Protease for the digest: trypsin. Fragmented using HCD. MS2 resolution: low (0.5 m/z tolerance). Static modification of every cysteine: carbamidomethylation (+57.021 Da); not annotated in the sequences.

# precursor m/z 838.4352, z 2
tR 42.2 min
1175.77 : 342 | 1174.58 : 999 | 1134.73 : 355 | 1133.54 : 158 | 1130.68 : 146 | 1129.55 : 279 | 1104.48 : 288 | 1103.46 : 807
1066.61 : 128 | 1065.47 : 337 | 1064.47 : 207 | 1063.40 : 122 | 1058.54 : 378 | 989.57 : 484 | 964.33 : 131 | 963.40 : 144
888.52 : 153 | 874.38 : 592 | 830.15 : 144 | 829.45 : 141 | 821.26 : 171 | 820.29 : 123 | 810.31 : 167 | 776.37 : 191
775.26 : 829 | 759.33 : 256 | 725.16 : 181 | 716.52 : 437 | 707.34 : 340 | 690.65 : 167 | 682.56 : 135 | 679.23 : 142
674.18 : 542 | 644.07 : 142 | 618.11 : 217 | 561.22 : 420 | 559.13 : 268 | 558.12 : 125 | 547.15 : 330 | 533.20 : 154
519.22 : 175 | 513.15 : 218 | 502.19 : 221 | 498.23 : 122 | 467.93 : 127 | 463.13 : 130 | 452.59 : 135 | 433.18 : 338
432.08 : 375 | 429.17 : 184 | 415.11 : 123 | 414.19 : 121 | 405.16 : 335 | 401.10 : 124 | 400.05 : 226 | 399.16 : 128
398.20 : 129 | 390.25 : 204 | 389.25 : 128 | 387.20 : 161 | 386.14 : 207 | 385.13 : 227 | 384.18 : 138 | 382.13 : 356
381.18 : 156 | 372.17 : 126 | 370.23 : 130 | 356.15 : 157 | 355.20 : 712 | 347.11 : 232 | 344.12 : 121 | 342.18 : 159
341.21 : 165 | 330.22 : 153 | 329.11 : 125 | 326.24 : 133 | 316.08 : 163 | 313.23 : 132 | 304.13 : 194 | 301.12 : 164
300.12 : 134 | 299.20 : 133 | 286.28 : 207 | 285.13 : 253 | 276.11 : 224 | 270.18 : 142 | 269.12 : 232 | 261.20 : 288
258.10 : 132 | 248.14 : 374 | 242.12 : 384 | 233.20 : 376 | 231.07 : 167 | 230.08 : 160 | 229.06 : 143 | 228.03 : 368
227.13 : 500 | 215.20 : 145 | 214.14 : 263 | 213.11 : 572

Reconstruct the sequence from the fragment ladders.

The 2+ precursor at m/z 838.4352 corresponds to a neutral mass of 1674.856 Da.

y series | from C-terminus | start H2O + H+ (19.018):
y2 304.13: +285.11 = maybe E + R, or V + W; order not shown
y3 432.08: +127.95 = K/Q
y4 561.22: +129.14 = E
y5 674.18: +112.96 = L/I
y6 775.26: +101.08 = T
y7 874.38: +99.12 = V
y8 989.57: +115.19 = D
y9 1103.46: +113.89 = N
y10 1174.58: +71.12 = A
Step from the final y ion to the whole peptide (MH+): 501.28 = an open gap

b ladder, read from the N-terminal end, beginning with a proton (1.007):
b2 227.13: +226.12 = maybe E + P, or L/I + L/I; order not shown
b3 355.20: +128.07 = K/Q
b4 502.19: +146.99 = F

These steps get as far as <226.12>(K/Q)FANDVTLE(K/Q)<285.11>, leaving the gaps open. I and L are not distinguished.

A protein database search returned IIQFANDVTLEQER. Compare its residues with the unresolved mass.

II accounts for the 226.12 gap (calc. 226.168).
ER accounts for the 285.11 gap (calc. 285.144).
The whole peptide comes to 1674.858 Da, against 1674.856 measured.

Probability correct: 0.99
Fragment annotation:
- 304.13: y2 +ER
- 432.08: y3 +Q
- 561.22: y4 +E
- 674.18: y5 +L
- 775.26: y6 +T
- 874.38: y7 +V
- 989.57: y8 +D
- 1103.46: y9 +N
- 1174.58: y10 +A
- 227.13: b2 +II
- 355.20: b3 +Q
- 502.19: b4 +F
- 414.19: y3-H2O
- 415.11: y3-NH3
- 829.45: precursor-H2O 2+
- 356.15: b3 13C
- 776.37: y6 13C
- 1104.48: y9 13C
- 1175.77: y10 13C